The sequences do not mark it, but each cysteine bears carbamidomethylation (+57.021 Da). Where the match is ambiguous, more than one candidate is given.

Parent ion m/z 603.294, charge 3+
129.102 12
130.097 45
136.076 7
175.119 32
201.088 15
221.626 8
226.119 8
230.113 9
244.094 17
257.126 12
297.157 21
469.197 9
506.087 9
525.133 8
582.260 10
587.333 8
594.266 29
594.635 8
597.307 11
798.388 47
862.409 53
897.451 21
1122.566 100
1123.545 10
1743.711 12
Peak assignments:
  175.119 y1
  798.388 y8
  897.451 y9
  1122.566 y11
  597.307 y12++
  201.088 b2
  230.113 a3
  226.119 int(PQ)
  257.126 int(AGQ)
  297.157 int(QAP)
Peptide candidates:
#1 EAGQTQAPQVSAEGHAAR - 90%
Modified residues: none
Formula: C73H118N26O28
Calculated mass: 1806.8609 Da
Intensity explained: 53%
Bond coverage: 6 of 17
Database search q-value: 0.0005
Neutral mass: 1806.860 Da
Residues whose order the peaks leave open: E1-A2, G3-Q6, P8-Q9, S11-A17

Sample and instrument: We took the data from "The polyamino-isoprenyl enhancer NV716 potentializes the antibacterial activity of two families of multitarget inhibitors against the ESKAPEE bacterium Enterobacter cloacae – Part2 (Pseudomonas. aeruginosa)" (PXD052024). Species: Pseudomonas aeruginosa BWHPSA046. Protein cleavage by trypsin. Spectra were acquired on Q Exactive Plus. Charge deconvolution was applied to those fragments whose charge was readable.